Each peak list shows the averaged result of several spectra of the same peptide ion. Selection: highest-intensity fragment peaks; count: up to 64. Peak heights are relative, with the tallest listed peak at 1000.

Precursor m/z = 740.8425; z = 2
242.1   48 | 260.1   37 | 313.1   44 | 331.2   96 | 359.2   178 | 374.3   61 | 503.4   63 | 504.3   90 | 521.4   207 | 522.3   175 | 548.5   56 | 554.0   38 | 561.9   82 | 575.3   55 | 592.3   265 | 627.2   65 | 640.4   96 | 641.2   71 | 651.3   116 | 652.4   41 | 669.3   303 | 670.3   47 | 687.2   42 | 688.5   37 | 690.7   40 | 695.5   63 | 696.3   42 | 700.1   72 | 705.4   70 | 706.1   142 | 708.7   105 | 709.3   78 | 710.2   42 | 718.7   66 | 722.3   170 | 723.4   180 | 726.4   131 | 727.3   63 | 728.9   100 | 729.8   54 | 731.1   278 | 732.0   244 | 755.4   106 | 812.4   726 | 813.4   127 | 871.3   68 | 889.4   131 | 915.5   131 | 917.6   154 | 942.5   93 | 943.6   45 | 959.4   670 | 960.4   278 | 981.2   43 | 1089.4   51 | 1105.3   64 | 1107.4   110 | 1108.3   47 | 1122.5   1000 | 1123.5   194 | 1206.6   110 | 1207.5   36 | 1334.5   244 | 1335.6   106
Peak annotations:
y(9)	1122.5
y(7)	812.4
y(8)	959.4
b(6)	669.3
y(5)	592.3
b(12)	1334.5
y(4)	521.4
y(9) iso1	1123.5
b(4)	359.2
b(8)	889.4
b(7)	726.4
y(7) iso1	813.4
b(6)-H2O	651.3
b(11)	1206.6
b(10)	1107.4
b(12) iso1	1335.6
y(6)	755.4
a(4)	331.2
b(9)-H2O or y(8)-NH3	942.5
y(4)-NH3 or b(5)-H2O	504.3
y(9)(2+)	561.9
b(7)-NH3	709.3
b(8)-H2O	871.3
b(7) iso1	727.3
y(4)-H2O	503.4
y(3)	374.3
y(5)-NH3	575.3
b(10)-H2O	1089.4
b(3)-H2O	242.1
b(10) iso1	1108.3
b(6) iso1	670.3
b(7)-NH3 iso1	710.2
b(6)-H2O iso1	652.4
b(3)	260.1
b(11) iso1	1207.5
Peptide matches:
1. DSGVYFGYAM(ox)VQK - 99%
Modifications: oxidation on M10
Intensity explained: 66%
Bond coverage: 10 of 12
Protein match: Riboflavin kinase (fmn1, O74866)
Protein positions: 61-73
Protein's organism: Schizosaccharomyces pombe
Order taken from the database: D1-G3

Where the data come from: Biological source: Schizosaccharomyces pombe. Which fragmentation method? CID. The fragment scans are low resolution (about ±0.5 m/z).